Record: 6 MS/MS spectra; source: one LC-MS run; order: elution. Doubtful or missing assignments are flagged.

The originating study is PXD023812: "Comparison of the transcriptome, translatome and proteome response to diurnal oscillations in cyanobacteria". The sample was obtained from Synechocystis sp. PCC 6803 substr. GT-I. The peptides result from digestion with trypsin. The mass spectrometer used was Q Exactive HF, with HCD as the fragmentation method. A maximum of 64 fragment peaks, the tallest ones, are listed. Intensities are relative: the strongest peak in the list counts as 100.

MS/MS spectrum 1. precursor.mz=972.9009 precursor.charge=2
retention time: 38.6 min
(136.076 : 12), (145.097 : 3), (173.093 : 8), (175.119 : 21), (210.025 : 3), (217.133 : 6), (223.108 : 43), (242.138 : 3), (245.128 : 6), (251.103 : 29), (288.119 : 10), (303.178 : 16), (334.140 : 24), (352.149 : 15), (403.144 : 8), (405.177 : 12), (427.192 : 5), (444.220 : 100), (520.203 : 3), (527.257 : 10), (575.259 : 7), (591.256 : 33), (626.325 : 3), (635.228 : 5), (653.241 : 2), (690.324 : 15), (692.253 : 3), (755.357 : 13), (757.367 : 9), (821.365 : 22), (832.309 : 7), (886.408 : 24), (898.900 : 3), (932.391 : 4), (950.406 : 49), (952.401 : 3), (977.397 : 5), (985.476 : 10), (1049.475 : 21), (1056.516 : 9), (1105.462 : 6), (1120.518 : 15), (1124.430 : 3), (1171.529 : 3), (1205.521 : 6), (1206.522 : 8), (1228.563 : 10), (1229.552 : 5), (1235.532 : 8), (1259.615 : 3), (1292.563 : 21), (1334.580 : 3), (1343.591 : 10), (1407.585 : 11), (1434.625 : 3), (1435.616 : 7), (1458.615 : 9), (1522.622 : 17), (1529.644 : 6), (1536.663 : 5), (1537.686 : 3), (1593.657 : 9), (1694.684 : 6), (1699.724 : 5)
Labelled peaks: 175.12 -> y1 +R | 444.22 -> y4 +PGD | 591.26 -> y5 +M[Oxidation] | 690.32 -> y6 +V | 821.37 -> y7 +M | 950.41 -> y8 +E | 1049.48 -> y9 +V | 1120.52 -> y10 +A | 1235.53 -> y11 +S[Formyl] | 1292.56 -> y12 +G | 1407.59 -> y13 +D | 1522.62 -> y14 +D | 1593.66 -> y15 +A | 1694.68 -> y16 +T | 251.10 -> b2 +SY | 352.15 -> b3 +T | 653.24 -> b6 +ADD | 1124.43 -> b11 | 427.19 -> y4-NH3 | 527.26 -> y5-CH4SO | 626.33 -> y6-CH4SO | 757.37 -> y7-CH4SO | 886.41 -> y8-CH4SO | 932.39 -> y8-H2O | 985.48 -> y9-CH4SO | 1056.52 -> y10-CH4SO | 1228.56 -> y12-CH4SO | 1343.59 -> y13-CH4SO | 1458.62 -> y14-CH4SO | 1529.64 -> y15-CH4SO | 334.14 -> b3-H2O | 405.18 -> b4-H2O | 520.20 -> b5-H2O | 635.23 -> b6-H2O | 692.25 -> b7-H2O | 223.11 -> a2 | 145.10 -> internal TA-CO | 173.09 -> internal TA | 288.12 -> internal TAD | 403.14 -> internal TADD | 136.08 -> imm. Y
Possible identities:
1) SYTADDGS[Formyl]AVEMVM[Oxidation]PGDR | strong
Molecular formula: C78H121N21O33S2; Share of listed intensity explained: 83%; Cleavages seen: 14 of 17; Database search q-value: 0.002; Species: Synechocystis sp.; Residues the ladder does not order: S1-Y2, P15-D17

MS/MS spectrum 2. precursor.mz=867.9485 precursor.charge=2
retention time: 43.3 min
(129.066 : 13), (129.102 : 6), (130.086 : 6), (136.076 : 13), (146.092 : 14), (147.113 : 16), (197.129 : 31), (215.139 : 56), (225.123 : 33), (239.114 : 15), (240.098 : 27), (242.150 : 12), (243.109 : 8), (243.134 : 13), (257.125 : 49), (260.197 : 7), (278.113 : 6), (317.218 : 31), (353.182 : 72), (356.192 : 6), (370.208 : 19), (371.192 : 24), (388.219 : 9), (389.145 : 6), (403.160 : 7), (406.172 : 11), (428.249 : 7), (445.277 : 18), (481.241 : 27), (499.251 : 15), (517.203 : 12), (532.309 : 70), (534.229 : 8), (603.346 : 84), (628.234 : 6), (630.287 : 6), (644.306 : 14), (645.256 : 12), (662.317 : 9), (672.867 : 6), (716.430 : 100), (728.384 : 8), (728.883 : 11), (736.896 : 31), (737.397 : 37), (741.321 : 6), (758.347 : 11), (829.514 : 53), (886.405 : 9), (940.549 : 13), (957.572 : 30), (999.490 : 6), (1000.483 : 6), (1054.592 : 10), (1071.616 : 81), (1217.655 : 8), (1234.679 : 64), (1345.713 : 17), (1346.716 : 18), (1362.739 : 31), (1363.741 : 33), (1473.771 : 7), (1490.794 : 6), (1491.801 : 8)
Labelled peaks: 147.11 -> y1 +K | 260.20 -> y2 +L | 317.22 -> y3 +G | 445.28 -> y4 +Q | 532.31 -> y5 +S | 603.35 -> y6 +A | 716.43 -> y7 +L | 829.51 -> y8 +I | 957.57 -> y9 +Q | 1071.62 -> y10 +N | 1234.68 -> y11 +Y | 243.13 -> b2 +EI | 371.19 -> b3 +Q | 129.10 -> y1-H2O | 130.09 -> y1-NH3 | 428.25 -> y4-NH3 | 940.55 -> y9-NH3 | 1054.59 -> y10-NH3 | 1217.66 -> y11-NH3 | 1345.71 -> y12-H2O | 1473.77 -> y13-H2O | 225.12 -> b2-H2O | 353.18 -> b3-H2O | 1000.48 -> b8-H2O | 215.14 -> a2 | 242.15 -> internal IQ | 243.11 -> internal NQ | 278.11 -> internal YN | 356.19 -> internal NQI | 406.17 -> internal YNQ | 136.08 -> imm. Y | 1346.72 -> y12-H2O isotope
Possible identities:
1) EIQQ[Deamidated]YNQILASQGLK picked at isotope +1 | strong
Molecular formula: C76H124N20O26; Share of listed intensity explained: 64%; Cleavages seen: 13 of 14; Species: Synechocystis sp.; Residues the ladder does not order: E1-I2

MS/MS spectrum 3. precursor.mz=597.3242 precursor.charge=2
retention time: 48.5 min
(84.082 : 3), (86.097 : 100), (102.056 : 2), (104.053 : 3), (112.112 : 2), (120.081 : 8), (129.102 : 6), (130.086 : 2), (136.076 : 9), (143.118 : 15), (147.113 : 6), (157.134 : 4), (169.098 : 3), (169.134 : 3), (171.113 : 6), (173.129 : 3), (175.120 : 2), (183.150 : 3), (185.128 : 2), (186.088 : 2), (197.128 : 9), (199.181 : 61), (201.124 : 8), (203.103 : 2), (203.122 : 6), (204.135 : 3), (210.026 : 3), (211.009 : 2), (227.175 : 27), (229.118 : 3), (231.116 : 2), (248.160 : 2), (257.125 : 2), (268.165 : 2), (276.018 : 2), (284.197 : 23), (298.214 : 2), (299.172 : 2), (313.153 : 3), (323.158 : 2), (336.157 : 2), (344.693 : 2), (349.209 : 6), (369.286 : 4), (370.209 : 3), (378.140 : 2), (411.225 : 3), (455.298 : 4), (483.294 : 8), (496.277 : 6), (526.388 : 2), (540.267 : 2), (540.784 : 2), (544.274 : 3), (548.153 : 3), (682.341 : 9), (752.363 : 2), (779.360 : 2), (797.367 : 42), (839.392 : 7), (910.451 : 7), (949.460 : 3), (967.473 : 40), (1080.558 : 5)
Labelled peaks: 147.11 -> y1 +K | 248.16 -> y2 +T | 349.21 -> y3 +T | 496.28 -> y4 +F | 682.34 -> y6 +GE | 797.37 -> y7 +N[Deamidated] | 910.45 -> y8 +I | 967.47 -> y9 +G | 1080.56 -> y10 +L | 540.78 -> y10 2+ | 227.18 -> b2 +LL | 284.20 -> b3 +G | 129.10 -> y1-H2O | 130.09 -> y1-NH3 | 779.36 -> y7-H2O | 949.46 -> y9-H2O | 199.18 -> a2 | 143.12 -> internal LG-CO | 171.11 -> internal LG | 201.12 -> internal IN[Deamidated]-CO | 203.10 -> internal TT | 229.12 -> internal IN[Deamidated] | 84.08 -> imm. K-NH3 | 86.10 -> imm. L/I | 102.06 -> imm. E | 120.08 -> imm. F
Possible identities:
1) LLGIN[Deamidated]GEFTTK | very strong
Molecular formula: C54H88N12O18; Share of listed intensity explained: 77%; Cleavages seen: 9 of 10; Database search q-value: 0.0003; Species: Synechocystis sp.; Residues the ladder does not order: G6-E7

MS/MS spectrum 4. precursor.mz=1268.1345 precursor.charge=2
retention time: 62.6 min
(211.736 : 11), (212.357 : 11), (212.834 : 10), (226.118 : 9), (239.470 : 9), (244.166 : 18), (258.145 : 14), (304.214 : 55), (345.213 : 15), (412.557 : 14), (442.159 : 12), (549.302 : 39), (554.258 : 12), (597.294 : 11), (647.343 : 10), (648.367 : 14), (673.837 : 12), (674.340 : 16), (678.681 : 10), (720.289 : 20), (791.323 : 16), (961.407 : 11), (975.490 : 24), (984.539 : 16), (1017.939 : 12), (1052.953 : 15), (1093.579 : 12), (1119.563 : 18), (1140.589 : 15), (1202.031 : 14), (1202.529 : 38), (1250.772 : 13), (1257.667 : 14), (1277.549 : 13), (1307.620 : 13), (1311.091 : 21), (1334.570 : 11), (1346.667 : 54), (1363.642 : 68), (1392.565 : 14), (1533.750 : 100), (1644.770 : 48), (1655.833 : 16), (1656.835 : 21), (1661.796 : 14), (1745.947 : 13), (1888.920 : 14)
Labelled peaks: 244.17 -> y2 +PK | 345.21 -> y3 +T | 549.30 -> y5 +GF | 648.37 -> y6 +V | 1119.56 -> y10 | 1363.64 -> y12 +N[Deamidated]E | 1533.75 -> y14 +GL | 1661.80 -> y15 +Q | 1888.92 -> y17 +NL | 647.34 -> b6 | 1644.77 -> y15-NH3 | 258.15 -> internal LSG
Possible identities:
1) FLSGLENLQGLN[Deamidated]EDDIQVGFTPK | strong
Molecular formula: C113H175N27O39; Share of listed intensity explained: 39%; Cleavages seen: 9 of 22; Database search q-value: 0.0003; Species: Synechocystis sp.; Residues the ladder does not order: F1-E6, N7-L8, G10-L11, N12-E13, D14-Q17, G19-F20, P22-K23

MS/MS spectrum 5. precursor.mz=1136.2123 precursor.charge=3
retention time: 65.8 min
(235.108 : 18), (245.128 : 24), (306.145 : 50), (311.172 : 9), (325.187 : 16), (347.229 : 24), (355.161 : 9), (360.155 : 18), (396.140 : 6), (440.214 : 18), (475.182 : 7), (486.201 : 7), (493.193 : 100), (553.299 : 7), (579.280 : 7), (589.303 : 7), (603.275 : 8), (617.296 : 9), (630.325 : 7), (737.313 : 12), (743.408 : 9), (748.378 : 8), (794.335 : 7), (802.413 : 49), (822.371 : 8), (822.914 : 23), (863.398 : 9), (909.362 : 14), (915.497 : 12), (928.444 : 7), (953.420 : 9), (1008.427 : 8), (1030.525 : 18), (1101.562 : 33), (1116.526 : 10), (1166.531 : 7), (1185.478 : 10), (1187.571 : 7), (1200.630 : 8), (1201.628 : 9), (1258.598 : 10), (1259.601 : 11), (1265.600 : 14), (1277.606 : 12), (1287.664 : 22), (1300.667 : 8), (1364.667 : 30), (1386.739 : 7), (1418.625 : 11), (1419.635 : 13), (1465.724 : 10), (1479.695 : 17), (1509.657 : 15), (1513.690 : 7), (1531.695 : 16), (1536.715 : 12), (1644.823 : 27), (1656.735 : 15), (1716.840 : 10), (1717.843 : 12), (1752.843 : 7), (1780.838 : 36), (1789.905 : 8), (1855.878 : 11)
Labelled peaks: 802.41 -> y7 | 915.50 -> y8 +I | 1030.53 -> y9 +D | 1101.56 -> y10 +A | 1200.63 -> y11 +V | 1287.66 -> y12 +S | 1386.74 -> y13 +V | 1116.53 -> b10 | 1187.57 -> b11 +A | 1258.60 -> b12 +A | 1418.63 -> b13 +C[Carbamidomethyl] | 311.17 -> internal PNV | 355.16 -> internal PQE | 440.21 -> internal PNVE | 486.20 -> internal PQEM | 603.28 -> internal PNVEY | 1201.63 -> y11 isotope | 1259.60 -> b12 isotope | 1419.64 -> b13 isotope
Possible identities:
1) DLVN[Deamidated]DVAM[Oxidation]QIAAC[Carbamidomethyl]PNVEYVSVADIPQEMVAK | moderate
2) DLVNDVAM[Oxidation]Q[Deamidated]IAAC[Carbamidomethyl]PNVEYVSVADIPQEMVAK | very weak
Same sequence; the site is what is uncertain.

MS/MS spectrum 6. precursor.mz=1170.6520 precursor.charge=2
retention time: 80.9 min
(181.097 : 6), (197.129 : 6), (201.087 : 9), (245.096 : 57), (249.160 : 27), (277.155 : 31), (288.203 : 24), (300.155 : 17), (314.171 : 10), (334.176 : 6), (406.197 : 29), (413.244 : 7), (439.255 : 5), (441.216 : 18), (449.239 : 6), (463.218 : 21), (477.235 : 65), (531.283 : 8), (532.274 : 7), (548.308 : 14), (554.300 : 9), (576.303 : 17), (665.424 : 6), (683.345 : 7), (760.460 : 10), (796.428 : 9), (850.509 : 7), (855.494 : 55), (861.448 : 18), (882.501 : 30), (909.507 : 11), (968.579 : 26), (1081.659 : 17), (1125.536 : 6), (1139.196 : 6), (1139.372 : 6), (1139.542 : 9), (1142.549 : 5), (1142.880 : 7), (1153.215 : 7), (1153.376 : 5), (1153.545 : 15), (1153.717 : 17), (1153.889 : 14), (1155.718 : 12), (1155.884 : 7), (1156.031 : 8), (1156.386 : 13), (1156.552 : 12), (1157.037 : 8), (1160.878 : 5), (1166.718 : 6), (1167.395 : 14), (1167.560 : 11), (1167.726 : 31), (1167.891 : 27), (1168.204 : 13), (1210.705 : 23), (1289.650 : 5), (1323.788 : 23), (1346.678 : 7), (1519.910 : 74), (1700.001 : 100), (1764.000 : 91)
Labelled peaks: 288.20 -> y2 +IR | 532.27 -> y4 +ED | 855.49 -> y7 +PLI | 968.58 -> y8 +L | 1081.66 -> y9 +I | 1210.71 -> y10 +E | 1323.79 -> y11 +L | 1519.91 -> y13 +PV | 760.46 -> y13 2+ | 1764.00 -> y15 +PM[Oxidation] | 882.50 -> y15 2+ | 277.16 -> b2 +YI | 406.20 -> b3 +E | 477.24 -> b4 +A | 576.30 -> b5 +V | 1700.00 -> y15-CH4SO | 850.51 -> y15-CH4SO 2+ | 249.16 -> a2 | 449.24 -> a4 | 548.31 -> a5 | 197.13 -> internal VP | 201.09 -> internal EA | 245.10 -> internal PM[Oxidation] | 300.16 -> internal EAV | 314.17 -> internal IEA | 439.26 -> internal PVLE | 441.22 -> internal VPM[Oxidation]P | 554.30 -> internal PM[Oxidation]PVL | 665.42 -> internal PVLEIL | 683.35 -> internal PM[Oxidation]PVLE
Possible identities:
1) YIEAVPM[Oxidation]PVLEILPLIEDIR picked at isotope +1 | very strong
Molecular formula: C109H179N23O31S; Share of listed intensity explained: 69%; Cleavages seen: 12 of 19; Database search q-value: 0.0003; Species: Synechocystis sp.; Residues the ladder does not order: Y1-I2, P6-M7, P8-V9, P14-I16, E17-D18, I19-R20